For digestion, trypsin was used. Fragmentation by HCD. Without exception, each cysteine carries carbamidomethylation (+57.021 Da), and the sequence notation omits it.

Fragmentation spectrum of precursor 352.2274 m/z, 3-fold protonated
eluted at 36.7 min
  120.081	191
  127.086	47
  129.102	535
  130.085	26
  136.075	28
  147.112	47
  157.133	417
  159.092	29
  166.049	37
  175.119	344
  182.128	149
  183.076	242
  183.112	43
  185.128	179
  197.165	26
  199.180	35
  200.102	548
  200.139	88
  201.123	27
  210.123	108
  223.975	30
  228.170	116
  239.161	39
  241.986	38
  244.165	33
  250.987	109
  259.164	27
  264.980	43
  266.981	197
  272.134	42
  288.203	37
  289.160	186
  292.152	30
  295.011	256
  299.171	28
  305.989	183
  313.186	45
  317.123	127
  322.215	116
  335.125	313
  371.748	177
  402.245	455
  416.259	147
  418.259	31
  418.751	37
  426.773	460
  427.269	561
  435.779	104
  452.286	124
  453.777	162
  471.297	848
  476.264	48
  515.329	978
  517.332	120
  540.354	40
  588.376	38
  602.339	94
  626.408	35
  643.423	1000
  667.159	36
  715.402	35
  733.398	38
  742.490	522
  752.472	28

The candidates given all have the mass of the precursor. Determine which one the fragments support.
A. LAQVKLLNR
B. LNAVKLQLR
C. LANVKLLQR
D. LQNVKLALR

A fits best.

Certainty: secure, 99%
Peak identities: 643.423: y5, 515.329: y4, 471.297: y8^2, 427.269: y7-17^2, 200.102: int(AQ), 742.490: y6, 402.245: y3, 157.133: a2, 175.119: y1, 289.160: y2, 185.128: b2, 371.748: y6^2, 322.215: y5^2, 228.170: int(VK), 435.779: y7^2, 313.186: b3, 272.134: y2-17, 540.354: b5, 299.171: int(AQV)